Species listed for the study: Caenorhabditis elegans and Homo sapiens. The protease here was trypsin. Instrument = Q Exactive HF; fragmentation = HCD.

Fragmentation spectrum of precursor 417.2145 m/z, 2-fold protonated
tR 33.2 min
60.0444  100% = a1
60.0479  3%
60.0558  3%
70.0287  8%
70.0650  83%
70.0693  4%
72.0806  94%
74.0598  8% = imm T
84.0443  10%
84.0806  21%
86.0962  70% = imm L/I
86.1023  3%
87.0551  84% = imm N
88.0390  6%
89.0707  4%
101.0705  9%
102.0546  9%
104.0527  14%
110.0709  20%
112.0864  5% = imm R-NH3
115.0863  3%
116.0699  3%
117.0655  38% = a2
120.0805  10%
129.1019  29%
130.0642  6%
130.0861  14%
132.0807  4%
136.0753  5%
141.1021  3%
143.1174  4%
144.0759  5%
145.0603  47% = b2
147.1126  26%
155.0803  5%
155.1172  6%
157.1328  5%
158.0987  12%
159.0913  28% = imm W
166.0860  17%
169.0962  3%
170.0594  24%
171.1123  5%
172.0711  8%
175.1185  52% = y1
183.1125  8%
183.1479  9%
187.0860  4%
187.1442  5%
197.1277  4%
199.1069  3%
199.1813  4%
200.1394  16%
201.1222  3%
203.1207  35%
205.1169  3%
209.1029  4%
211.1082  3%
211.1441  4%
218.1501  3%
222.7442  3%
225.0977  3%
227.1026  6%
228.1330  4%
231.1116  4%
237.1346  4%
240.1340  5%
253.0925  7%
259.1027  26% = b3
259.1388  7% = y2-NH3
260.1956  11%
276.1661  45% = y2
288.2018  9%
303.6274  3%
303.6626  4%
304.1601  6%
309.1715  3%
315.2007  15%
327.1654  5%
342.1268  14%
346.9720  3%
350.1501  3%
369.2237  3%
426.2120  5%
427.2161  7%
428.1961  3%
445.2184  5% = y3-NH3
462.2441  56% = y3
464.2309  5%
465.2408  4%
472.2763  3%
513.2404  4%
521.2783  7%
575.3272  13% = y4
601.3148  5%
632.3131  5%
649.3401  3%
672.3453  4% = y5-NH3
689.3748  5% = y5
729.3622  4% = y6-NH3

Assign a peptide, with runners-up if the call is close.
1. SGNLWTR [near certain, 99%]

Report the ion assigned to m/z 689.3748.
It is y5 at m/z 689.3748: the last 5 residues (NLWTR), charge 1+.

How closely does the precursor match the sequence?
theoretical_mz=417.2169; error=-5.6 ppm.